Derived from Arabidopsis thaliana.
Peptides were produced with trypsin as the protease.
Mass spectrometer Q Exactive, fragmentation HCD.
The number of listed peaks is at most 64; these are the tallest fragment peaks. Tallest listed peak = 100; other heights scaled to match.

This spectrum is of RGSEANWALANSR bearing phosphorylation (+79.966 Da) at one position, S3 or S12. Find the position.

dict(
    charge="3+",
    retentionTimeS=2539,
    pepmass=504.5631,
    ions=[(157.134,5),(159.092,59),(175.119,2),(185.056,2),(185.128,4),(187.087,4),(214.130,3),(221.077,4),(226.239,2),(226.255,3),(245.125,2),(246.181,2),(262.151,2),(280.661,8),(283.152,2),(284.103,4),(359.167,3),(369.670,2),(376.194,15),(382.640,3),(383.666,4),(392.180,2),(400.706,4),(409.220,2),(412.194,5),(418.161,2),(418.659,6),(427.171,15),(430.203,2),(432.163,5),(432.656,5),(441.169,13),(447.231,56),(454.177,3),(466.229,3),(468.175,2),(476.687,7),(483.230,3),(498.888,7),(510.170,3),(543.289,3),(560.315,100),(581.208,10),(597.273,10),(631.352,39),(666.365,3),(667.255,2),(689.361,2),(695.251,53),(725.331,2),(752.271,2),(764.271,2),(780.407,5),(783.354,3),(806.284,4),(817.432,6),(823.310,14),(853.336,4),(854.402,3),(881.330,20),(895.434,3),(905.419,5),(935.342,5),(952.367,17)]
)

The residue carrying it is S3: RGS[Phospho]EANWALANSR. The evidence from y(4) at 447.231, y(5) at 560.315 and b(6) at 695.251 fits S3 and not S12.

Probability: 99%
Annotated peaks: y(5) at 560.315, immonium W at 159.092, y(4) at 447.231, b(6) at 695.251, y(6) at 631.352, b(7) at 881.330, b(8) at 952.367, y(3) at 376.194, b(7)^2+ at 441.169, b(6)-H3PO4 at 597.273, b(5) at 581.208, y(5)^2+ at 280.661, precursor-NH3^3+ at 498.888, b(8)^2+ at 476.687, y(7) at 817.432, int(AL-CO) at 157.134, b(8)-NH3 at 935.342, b(7)-H2O^2+ at 432.163, b(7)-NH3^2+ at 432.656, b(4)-H3PO4 at 412.194, a(7) at 853.336, int(AL) at 185.128, y(7)-NH3^2+ at 400.706, b(2) at 214.130, b(7)-H3PO4 at 783.354, b(4) at 510.170, y(3)-NH3 at 359.167, b(5)-H3PO4 at 483.230, y(5)-NH3 at 543.289, y(4)-NH3 at 430.203, y(7)^2+ at 409.220, y(1) at 175.119, b(7)-H3PO4^2+ at 392.180, b(8)-NH3^2+ at 468.175, a(6) at 667.255, y(2) at 262.151, b(3)-H3PO4 at 283.152, y(2)-NH3 at 245.125